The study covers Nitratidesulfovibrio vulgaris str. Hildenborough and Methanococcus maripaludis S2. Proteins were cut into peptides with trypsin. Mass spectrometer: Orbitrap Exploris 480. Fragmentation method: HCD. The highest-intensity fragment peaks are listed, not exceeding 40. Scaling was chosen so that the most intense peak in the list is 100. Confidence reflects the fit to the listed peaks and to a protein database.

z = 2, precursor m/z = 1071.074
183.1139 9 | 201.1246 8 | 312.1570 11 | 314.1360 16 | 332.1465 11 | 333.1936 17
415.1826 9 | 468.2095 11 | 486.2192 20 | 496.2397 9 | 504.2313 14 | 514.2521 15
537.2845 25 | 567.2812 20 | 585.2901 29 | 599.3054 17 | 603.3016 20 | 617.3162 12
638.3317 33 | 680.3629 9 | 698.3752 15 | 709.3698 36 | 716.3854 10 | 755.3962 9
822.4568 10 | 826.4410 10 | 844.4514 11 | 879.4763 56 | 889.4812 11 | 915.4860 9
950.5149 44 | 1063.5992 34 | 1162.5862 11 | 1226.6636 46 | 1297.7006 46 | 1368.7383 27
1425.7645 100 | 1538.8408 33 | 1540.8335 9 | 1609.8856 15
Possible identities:
1. VTETTALGAAYLAGLATGFWK 99%
Chemical formula: C100H153N23O29
Explained intensity: 82%
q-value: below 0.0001
Taxon: Nitratidesulfovibrio vulgaris
Order taken from the database: V1-T2, E3-T5, G18-F19, W20-K21
Explained peaks:
183.11: b2-H2O
201.12: b2
312.16: b3-H2O
314.14: internal-TET-H2O
332.15: internal-TET
333.19: y2
514.25: b5-H2O
537.28: y4
585.29: b6-H2O
603.30: b6
638.33: y5
698.38: b7-H2O
709.37: y6
716.39: b7
755.40: b8-H2O
822.46: y7
826.44: b9-H2O
844.45: b9
879.48: y8
915.49: b10
950.51: y9
1063.60: y10
1226.66: y11
1297.70: y12
1368.74: y13
1425.76: y14
1538.84: y15
1609.89: y16